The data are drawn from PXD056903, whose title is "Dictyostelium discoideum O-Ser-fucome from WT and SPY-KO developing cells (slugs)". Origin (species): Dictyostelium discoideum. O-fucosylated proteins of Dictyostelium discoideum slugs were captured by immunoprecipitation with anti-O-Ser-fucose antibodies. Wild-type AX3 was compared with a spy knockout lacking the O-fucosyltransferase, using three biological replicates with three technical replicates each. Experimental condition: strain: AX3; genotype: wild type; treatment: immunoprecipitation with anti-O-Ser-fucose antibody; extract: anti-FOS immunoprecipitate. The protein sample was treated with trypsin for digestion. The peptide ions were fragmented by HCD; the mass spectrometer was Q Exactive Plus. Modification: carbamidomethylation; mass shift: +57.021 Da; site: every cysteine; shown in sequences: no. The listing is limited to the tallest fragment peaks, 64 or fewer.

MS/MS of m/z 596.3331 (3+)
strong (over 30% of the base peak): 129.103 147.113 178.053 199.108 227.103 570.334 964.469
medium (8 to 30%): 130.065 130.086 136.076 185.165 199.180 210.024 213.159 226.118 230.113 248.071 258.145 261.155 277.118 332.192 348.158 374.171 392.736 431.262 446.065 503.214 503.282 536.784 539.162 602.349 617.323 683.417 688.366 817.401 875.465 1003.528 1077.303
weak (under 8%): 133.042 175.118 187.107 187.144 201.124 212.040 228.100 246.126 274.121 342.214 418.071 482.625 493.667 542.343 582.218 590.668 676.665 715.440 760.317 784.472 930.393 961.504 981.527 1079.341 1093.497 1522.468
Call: RAITQLTQCIVDLQK (confidence 0.99)
PTMs: only the fixed ones; Chemical formula: C76H135N23O24S; Intensity explained: 28%; Species: Dictyostelium discoideum; Measured neutral mass: 1785.977 Da
Ions assigned: 129.103: y1-H2O | 130.086: y1-NH3 | 133.042: imm. C(cam) | 147.113: y1 | 258.145: y2-NH3 | 342.214: b6²⁺ | 392.736: b7²⁺ | 503.282: y4 | 536.784: b9²⁺ | 542.343: a5 | 570.334: b5 | 602.349: y5 | 683.417: b6 | 715.440: y6 | 784.472: b7 | 875.465: y7 | 1003.528: y8